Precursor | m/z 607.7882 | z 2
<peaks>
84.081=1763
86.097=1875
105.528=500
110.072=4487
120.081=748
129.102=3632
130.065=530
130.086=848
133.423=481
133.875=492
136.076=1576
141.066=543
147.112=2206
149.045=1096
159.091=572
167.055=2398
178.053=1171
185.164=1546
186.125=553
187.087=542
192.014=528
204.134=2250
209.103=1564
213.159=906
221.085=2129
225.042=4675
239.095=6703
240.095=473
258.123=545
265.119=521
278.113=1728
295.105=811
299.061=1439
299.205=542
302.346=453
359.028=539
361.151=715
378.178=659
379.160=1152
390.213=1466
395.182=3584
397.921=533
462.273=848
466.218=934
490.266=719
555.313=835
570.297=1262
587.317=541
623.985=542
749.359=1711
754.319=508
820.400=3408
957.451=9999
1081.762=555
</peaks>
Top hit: AWHAGNSTWGK, probability 0.99
Monoisotopic mass: 1213.5629 Da
Error: -0.8 ppm
Share of listed intensity explained: 46%
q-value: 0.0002
Order taken from the database: A1-W2, G5-T8
What each peak is: {"imm K-NH3": 84.081, "imm H": 110.072, "y1-H2O+": 129.102, "y1-NH3+": 130.086, "y1+": 147.112, "imm W": 159.091, "y2-H2O+": 186.125, "y2+": 204.134, "b2+": 258.123, "y3+": 390.213, "b3+": 395.182, "b4+": 466.218, "y7+": 749.359, "y8+": 820.400, "y9+": 957.451}

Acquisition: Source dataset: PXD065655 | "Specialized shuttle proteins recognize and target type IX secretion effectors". Derived from Flavobacterium johnsoniae. Sample conditions: strain: CJ1827 (streptomycin-resistant derivative of ATCC 17061); material: cell lysate; medium: Casitone Yeast Extract (CYE); extract: anti-GFP co-immunoprecipitation after DSSO cross-linking. The peptides result from digestion with trypsin. Spectra were acquired on Q Exactive Plus. Fragments with a clear isotope pattern were recalculated as singly charged ions.